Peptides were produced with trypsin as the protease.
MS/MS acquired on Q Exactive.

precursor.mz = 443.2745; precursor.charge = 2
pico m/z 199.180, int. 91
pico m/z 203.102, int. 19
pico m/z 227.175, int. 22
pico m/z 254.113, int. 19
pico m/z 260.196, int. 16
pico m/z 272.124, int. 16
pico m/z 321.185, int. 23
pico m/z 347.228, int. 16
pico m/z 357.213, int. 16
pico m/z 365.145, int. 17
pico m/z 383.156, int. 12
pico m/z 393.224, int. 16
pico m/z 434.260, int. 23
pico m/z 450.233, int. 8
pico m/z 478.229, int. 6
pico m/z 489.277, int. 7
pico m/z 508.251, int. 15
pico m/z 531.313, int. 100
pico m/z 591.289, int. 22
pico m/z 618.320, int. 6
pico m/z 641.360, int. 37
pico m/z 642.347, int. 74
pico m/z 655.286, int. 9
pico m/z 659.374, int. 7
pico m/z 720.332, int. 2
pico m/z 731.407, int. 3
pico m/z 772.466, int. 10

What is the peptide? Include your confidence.
LLQPSSIK
Confidence: secure, 99%

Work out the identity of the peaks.
199.180 (a2); 227.175 (b2); 254.113 (PSS-H2O internal); 260.196 (y2); 272.124 (PSS internal); 321.185 (y6-H2O^2+); 347.228 (y3); 434.260 (y4); 531.313 (y5); 641.360 (y6-H2O); 642.347 (y6-NH3); 659.374 (y6)